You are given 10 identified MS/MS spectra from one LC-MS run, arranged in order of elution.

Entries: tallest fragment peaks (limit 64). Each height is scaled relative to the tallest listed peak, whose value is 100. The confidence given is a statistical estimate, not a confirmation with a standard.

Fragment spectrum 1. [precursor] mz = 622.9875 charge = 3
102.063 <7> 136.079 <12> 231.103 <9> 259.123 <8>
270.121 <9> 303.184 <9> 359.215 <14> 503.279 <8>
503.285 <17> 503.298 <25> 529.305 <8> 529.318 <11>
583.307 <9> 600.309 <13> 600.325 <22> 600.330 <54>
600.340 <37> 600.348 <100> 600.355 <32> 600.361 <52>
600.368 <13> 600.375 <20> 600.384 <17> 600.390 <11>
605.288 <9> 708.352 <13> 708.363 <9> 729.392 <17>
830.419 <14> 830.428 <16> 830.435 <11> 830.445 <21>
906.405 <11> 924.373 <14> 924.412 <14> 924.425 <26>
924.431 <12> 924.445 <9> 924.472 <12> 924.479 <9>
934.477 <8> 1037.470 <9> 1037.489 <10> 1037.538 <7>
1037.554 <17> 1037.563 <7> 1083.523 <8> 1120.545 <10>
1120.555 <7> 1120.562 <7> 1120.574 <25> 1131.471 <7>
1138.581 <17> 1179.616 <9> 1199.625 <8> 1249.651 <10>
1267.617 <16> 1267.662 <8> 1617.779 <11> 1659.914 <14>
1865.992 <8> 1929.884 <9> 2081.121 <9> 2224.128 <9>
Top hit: KMVYWTDITEPSIGRA, 90%
Mods: none | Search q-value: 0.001 | Taxon: Homo sapiens | Order not shown by the fragments: K1-V3, Y4-W5, T6-D7, S12-A16
Labelled peaks: 359.215 is b3, 503.298 is y5, 600.348 is y6, 708.352 is b5, 729.392 is y7, 830.435 is y8, 906.405 is b7-H2O, 924.431 is b7, 1120.545 is b9-H2O, 1138.581 is b9, 1267.617 is b10

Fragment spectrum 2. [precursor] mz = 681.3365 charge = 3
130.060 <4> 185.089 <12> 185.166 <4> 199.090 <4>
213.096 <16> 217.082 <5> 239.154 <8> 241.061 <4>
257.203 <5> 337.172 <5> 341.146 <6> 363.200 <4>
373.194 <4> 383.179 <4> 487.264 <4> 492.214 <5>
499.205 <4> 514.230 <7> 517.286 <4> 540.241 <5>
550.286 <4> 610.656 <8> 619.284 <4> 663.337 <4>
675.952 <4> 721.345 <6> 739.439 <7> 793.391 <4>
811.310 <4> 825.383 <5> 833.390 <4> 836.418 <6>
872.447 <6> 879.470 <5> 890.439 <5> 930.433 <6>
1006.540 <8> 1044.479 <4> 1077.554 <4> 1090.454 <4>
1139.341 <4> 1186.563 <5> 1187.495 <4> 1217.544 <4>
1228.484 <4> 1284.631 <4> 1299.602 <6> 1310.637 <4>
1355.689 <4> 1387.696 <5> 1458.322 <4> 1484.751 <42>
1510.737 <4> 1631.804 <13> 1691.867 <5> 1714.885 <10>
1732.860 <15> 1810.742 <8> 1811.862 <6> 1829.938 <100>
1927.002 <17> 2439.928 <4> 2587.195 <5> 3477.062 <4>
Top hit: DPPTFPALGTFSRYESTR, 90%
Mods: none | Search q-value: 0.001 | Taxon: Homo sapiens | Order not shown by the fragments: P6-R13, Y14-E15, S16-R18
Labelled peaks: 185.089 is a2, 217.082 is int(ES), 363.200 is y3, 540.241 is b5-H2O, 793.391 is y6-H2O, 1186.563 is y10-NH3, 1387.696 is b13, 1484.751 is y13, 1631.804 is y14, 1714.885 is y15-H2O, 1732.860 is y15, 1829.938 is y16, 1927.002 is y17

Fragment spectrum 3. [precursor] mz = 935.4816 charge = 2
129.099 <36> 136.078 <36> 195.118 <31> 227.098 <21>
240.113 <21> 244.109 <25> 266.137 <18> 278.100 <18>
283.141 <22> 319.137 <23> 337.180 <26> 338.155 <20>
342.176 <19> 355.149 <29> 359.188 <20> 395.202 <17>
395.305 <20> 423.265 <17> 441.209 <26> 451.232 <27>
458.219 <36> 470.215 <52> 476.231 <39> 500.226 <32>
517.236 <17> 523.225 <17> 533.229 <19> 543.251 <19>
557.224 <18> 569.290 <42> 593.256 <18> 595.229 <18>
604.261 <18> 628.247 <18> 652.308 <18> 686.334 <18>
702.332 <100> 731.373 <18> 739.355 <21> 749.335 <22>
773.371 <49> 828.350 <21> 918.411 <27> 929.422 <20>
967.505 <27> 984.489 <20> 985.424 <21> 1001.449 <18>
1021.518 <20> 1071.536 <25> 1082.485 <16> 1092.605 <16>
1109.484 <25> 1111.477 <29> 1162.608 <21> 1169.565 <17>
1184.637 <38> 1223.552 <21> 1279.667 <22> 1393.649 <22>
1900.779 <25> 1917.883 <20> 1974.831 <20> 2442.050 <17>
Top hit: INTEEVINAIAPEKDVD, 90%
Mods: none | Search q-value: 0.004 | Taxon: Homo sapiens | Order not shown by the fragments: I1-E4, E5-V6, N8-A9, P12-E13, K14-D17
Labelled peaks: 458.219 is b4, 476.231 is y4, 569.290 is int(PEKDV), 686.334 is b6, 702.332 is y6, 773.371 is y7, 984.489 is b9, 1071.536 is y10, 1184.637 is y11

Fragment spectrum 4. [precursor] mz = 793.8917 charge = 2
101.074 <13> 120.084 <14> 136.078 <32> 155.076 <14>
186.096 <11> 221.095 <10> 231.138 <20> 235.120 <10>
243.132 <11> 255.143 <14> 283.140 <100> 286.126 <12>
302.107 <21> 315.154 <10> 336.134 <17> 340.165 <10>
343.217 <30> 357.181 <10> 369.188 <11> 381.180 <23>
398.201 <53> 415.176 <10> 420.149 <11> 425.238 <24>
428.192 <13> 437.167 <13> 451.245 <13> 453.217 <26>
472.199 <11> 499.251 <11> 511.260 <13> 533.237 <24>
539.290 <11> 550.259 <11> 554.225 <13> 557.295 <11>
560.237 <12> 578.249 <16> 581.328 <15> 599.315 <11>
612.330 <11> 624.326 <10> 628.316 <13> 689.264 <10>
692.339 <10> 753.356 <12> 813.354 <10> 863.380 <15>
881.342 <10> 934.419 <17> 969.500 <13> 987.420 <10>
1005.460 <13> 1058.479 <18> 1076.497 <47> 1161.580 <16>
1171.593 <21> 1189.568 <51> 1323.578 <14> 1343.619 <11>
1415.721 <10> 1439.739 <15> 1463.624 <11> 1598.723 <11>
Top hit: YGDEIGLDAAALPGQP, 90%
Mods: none | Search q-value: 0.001 | Taxon: Homo sapiens | Order not shown by the fragments: Y1-G2, D3-I5, G6-D8, P13-P16
Labelled peaks: 136.078 is immonium Y, 221.095 is b2, 283.140 is y3-H2O, 357.181 is int(GLDA), 381.180 is y4-NH3, 398.201 is y4, 560.237 is b5-H2O, 578.249 is b5, 863.380 is b8, 934.419 is b9, 1005.460 is b10, 1058.479 is b11-H2O, 1076.497 is b11, 1161.580 is a12, 1189.568 is b12

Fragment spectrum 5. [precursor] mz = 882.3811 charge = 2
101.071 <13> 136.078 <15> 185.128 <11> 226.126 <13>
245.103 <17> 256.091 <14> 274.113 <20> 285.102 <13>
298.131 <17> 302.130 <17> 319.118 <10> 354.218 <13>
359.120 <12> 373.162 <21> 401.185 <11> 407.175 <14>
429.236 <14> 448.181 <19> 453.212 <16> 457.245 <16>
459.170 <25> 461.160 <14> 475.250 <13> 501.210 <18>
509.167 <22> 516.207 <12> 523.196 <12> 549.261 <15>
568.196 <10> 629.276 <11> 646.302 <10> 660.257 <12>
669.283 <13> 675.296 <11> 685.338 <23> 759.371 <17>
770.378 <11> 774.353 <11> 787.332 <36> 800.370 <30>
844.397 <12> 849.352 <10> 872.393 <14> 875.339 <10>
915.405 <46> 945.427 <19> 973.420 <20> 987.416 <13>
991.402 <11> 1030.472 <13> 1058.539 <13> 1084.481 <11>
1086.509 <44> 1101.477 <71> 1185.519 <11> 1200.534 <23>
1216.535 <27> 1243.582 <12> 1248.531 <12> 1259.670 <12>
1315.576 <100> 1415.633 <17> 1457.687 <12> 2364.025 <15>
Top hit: VDWDDRWINDVEDS, 99%
Mods: none | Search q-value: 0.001 | Taxon: Homo sapiens | Order not shown by the fragments: V1-W3, D5-R6, V11-S14
Labelled peaks: 401.185 is b3, 459.170 is int(DVED), 516.207 is b4, 660.257 is y6-H2O, 787.332 is b6, 945.427 is a7, 973.420 is b7, 1086.509 is b8, 1200.534 is b9, 1248.531 is y10, 1315.576 is b10

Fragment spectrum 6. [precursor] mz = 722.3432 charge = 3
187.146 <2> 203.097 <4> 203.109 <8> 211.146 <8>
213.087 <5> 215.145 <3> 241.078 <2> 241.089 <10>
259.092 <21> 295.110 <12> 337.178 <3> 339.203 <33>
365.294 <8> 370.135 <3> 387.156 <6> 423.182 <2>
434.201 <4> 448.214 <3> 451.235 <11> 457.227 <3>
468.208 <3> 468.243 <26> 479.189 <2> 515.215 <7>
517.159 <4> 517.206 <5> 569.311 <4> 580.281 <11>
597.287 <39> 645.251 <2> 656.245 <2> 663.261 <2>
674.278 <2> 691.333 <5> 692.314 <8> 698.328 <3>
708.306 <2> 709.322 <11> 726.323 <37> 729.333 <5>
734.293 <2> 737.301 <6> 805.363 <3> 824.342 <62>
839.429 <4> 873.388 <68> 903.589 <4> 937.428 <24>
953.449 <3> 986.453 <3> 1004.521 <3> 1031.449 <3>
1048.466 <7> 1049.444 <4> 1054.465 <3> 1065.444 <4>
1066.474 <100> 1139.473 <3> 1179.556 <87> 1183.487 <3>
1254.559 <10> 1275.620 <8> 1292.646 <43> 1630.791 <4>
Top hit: [-17.0265]-QPKNEEDIEIIPIQEEEE, 90%
Mods: cyclisation to pyroglutamate on the N-terminus | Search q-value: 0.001 | Taxon: Homo sapiens | Order not shown by the fragments: Q1-N4, P12-E18
Labelled peaks: 211.146 is int(IP), 259.092 is y2-H2O, 339.203 is int(PIQ), 387.156 is int(QEE), 434.201 is b4-NH3, 451.235 is b4, 580.281 is b5, 597.287 is int(PIQEE), 709.322 is b6, 824.342 is b7, 873.388 is y7, 937.428 is b8, 986.453 is y8, 1048.466 is b9-H2O, 1049.444 is b9-NH3, 1066.474 is b9, 1179.556 is b10, 1275.620 is b11-NH3, 1292.646 is b11

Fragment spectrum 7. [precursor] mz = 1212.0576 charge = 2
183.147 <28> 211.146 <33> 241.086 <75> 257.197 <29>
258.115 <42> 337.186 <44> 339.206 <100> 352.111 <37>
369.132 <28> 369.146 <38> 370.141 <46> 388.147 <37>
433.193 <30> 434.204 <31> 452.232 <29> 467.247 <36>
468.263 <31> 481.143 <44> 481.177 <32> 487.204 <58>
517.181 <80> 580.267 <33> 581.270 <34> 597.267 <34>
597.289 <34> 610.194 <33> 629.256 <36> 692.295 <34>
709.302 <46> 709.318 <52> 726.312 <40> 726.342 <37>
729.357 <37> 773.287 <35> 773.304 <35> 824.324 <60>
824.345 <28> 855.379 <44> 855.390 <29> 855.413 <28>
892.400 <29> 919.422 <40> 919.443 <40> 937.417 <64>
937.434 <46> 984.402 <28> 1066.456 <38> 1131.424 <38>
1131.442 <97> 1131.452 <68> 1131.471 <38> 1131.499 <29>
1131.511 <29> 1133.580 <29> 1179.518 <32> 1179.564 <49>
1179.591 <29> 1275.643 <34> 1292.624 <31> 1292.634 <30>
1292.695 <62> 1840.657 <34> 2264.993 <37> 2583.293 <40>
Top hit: [-17.0265]-QPKNEEDIEIIPIQEEEEEE, 90%
Mods: cyclisation to pyroglutamate on the N-terminus | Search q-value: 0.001 | Taxon: Homo sapiens | Order not shown by the fragments: Q1-K3, N4-E5, P12-E20
Labelled peaks: 337.186 is b3, 339.206 is int(PIQ), 434.204 is b4-NH3, 487.204 is int(EEDI), 517.181 is y4-H2O, 580.267 is b5, 581.270 is b10-H2O²⁺, 597.289 is int(PIQEE), 692.295 is b6-NH3, 709.318 is b6, 824.345 is b7, 919.422 is b8-H2O, 937.434 is b8, 1066.456 is b9, 1131.471 is y9, 1179.564 is b10, 1292.634 is b11

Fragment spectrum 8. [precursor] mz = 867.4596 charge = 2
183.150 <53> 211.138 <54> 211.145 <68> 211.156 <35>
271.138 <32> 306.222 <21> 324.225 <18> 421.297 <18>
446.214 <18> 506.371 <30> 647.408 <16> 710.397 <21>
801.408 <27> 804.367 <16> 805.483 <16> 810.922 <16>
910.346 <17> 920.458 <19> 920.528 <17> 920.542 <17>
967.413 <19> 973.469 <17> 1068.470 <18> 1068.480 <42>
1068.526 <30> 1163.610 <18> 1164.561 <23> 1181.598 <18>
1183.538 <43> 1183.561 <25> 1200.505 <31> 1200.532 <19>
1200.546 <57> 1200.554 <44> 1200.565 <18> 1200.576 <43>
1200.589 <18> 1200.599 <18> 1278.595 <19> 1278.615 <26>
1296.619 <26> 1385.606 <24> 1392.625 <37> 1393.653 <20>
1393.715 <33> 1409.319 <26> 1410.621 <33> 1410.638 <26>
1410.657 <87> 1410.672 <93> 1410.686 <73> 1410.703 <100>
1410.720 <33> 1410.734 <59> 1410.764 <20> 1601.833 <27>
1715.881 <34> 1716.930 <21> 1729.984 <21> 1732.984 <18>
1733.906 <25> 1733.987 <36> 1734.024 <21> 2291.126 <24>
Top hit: LPLPLPIRVEDENDN, 90%
Mods: none | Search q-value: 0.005 | Taxon: Homo sapiens | Order not shown by the fragments: P4-L5, P6-D14
Labelled peaks: 183.150 is a2, 211.145 is b2, 306.222 is b3-H2O, 324.225 is b3, 810.922 is y14²⁺, 1183.538 is y10-NH3, 1200.546 is y10, 1296.619 is y11-NH3, 1393.653 is y12-NH3, 1410.686 is y12, 1601.833 is b14, 1733.906 is prec

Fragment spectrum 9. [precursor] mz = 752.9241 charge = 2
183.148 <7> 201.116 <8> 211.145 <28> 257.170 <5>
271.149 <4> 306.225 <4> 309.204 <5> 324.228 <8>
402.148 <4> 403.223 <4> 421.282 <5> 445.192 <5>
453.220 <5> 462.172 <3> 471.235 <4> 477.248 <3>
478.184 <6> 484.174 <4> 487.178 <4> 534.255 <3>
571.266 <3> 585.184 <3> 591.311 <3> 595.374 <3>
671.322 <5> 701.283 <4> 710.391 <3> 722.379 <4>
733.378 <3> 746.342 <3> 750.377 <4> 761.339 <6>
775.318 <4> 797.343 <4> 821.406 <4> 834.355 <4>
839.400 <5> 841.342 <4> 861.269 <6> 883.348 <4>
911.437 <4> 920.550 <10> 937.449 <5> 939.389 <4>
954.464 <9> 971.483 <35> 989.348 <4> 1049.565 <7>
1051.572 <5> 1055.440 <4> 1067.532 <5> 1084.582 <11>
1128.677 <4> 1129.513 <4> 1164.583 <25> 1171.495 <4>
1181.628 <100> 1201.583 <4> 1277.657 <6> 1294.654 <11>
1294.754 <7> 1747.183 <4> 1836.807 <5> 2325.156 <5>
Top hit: LPLPLPIRVEDEN, 90%
Mods: none | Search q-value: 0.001 | Taxon: Homo sapiens | Order not shown by the fragments: L1-P2, P6-I7, R8-N13
Labelled peaks: 183.148 is a2, 211.145 is b2, 324.228 is b3, 421.282 is b4, 591.311 is y10²⁺, 761.339 is y6, 954.464 is y8-NH3, 971.483 is y8, 1067.532 is y9-NH3, 1084.582 is y9, 1164.583 is y10-NH3, 1181.628 is y10, 1277.657 is y11-NH3

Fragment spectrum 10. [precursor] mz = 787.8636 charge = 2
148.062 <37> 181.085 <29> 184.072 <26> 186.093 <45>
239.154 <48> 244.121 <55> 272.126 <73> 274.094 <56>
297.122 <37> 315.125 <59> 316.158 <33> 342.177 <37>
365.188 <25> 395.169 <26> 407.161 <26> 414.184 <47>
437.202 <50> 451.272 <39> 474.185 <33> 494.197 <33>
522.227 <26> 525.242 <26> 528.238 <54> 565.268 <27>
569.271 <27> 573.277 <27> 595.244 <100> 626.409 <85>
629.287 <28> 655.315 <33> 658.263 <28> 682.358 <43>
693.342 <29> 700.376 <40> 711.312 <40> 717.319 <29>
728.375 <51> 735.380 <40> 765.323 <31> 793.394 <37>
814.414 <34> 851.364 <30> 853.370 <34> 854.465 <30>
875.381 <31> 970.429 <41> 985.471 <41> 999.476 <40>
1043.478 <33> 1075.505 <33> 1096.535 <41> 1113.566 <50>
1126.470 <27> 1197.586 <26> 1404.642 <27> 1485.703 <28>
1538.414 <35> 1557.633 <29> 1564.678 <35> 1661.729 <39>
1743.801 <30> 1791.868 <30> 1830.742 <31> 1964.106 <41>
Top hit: GDVIDSIEANVENAE, 90%
Mods: none | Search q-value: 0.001 | Taxon: Homo sapiens | Order not shown by the fragments: G1-V3, I4-D5, S6-I7, E8-A14
Labelled peaks: 148.062 is y1, 272.126 is b3, 315.125 is y3-H2O, 658.263 is y6-NH3, 875.381 is y8, 970.429 is y9-H2O, 1075.505 is y10, 1096.535 is b11-NH3

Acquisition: Biological source: Homo sapiens. The sample: run type: fraction series; strain: IHW09031; material: HLA-homozygous B lymphoblastoid cells; medium: RPMI with 15% fetal bovine serum and sodium pyruvate; extract: HLA-DQ-bound peptides (SPVL3 antibody affinity eluate); fraction: RP-HPLC fraction 23. The experiment did not involve protease digestion of the sample. The instrument in this experiment was TripleTOF 5600.